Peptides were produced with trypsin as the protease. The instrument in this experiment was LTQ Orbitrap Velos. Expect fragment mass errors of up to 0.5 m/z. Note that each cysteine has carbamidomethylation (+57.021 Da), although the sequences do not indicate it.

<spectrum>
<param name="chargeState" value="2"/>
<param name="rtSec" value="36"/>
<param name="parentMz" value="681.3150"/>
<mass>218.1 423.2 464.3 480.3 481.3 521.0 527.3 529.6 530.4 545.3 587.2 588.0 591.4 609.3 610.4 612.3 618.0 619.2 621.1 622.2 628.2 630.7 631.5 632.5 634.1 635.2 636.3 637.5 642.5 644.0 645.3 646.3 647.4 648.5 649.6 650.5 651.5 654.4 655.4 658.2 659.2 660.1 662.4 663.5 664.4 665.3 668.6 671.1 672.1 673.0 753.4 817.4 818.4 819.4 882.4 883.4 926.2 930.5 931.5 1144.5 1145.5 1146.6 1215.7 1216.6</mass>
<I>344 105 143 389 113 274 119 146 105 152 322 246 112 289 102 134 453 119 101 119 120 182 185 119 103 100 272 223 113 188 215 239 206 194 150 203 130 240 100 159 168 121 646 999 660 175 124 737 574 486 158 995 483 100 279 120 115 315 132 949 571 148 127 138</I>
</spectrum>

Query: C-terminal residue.
Lysine, symbol K.

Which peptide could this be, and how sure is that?
TSDQLHAEFDAK
Probability correct: 0.99

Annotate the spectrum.
218.1: y2, 480.3: y4, 609.3: y5, 817.4: y7, 930.5: y8, 587.2: y10 2+, 545.3: b5, 753.4: b7, 882.4: b8, 1144.5: b10, 1215.7: b11, 527.3: b5-H2O, 481.3: y4 isotope, 610.4: y5 isotope, 818.4: y7 isotope, 883.4: b8 isotope, 931.5: y8 isotope, 1145.5: b10 isotope

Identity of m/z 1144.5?
The signal at m/z 1144.5 is annotated b10: the first 10 residues (TSDQLHAEFD), charge 1+.